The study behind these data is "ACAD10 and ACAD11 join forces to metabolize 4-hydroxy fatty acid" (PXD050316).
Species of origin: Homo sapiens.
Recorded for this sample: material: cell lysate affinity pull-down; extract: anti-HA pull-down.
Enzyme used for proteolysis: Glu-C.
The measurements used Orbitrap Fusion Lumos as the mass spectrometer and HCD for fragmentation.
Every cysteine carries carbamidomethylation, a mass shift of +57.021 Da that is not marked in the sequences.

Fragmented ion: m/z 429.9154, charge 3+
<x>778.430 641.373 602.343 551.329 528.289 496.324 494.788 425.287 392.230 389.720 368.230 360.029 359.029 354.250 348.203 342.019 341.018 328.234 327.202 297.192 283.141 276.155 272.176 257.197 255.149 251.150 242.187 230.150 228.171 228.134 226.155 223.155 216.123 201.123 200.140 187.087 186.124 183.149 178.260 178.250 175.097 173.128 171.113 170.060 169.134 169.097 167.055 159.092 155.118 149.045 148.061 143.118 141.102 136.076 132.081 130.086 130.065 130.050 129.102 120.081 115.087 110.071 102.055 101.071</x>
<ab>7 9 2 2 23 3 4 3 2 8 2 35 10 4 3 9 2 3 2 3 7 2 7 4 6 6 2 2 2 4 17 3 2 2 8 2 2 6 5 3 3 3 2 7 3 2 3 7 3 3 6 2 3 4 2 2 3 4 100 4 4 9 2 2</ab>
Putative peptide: WLPLHLPRQQ
Certainty: 99%
Alternatives: none found
Formula: C61H94N18O13 | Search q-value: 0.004 | Protein match: Acyl-CoA dehydrogenase family member 10 (ACAD10, Q6JQN1) | Residues: 446-455 | Species: Homo sapiens | Observed mass: 1286.724 Da | Termini: one end was not made by the enzyme
Interpreted peaks: 101.07: immonium Q; 110.07: immonium H; 130.05: y1-NH3; 159.09: immonium W; 216.12: y3++; 272.18: a2; 389.72: y6++; 494.79: y8++; 528.29: y4; 551.33: y9++; 641.37: y5; 778.43: y6